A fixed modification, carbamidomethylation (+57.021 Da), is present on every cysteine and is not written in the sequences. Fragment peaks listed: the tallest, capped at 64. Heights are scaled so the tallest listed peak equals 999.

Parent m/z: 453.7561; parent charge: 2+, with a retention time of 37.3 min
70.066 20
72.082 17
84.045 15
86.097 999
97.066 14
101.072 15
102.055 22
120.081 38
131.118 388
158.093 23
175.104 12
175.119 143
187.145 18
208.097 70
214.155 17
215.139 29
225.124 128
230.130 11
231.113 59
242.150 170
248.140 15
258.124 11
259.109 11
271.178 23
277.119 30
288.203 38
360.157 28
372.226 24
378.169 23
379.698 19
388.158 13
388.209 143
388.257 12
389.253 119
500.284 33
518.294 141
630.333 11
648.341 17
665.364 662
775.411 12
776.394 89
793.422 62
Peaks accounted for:
175.119 → y(1) +R
288.203 → y(2) +L
389.253 → y(3) +T
518.294 → y(4) +E
665.364 → y(5) +F
793.422 → y(6) +Q
242.150 → b(2) +LQ
158.093 → y(1)-NH3
271.178 → y(2)-NH3
372.226 → y(3)-NH3
500.284 → y(4)-H2O
648.341 → y(5)-NH3
775.411 → y(6)-H2O
776.394 → y(6)-NH3
388.209 → y(6)-H2O++
225.124 → b(2)-NH3
214.155 → a(2)
187.145 → int TL-CO
215.139 → int TL
259.109 → int FE-H2O
277.119 → int FE
360.157 → int FET-H2O
378.169 → int FET
84.045 → Imm-E-H2O
86.097 → Imm-L/I
101.072 → Imm-Q
102.055 → Imm-E
120.081 → Imm-F
Peptide: LQFETLR (0.99)
Modifications: none
Elemental formula: C41H67N11O12
Theoretical neutral mass: 905.4971 Da
Precursor mass error: +0.6 ppm
Matched intensity: 82%

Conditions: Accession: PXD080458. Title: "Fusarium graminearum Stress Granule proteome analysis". Material from Fusarium graminearum was analysed. Enzymatic digestion was performed using trypsin. Spectrometer: Q Exactive.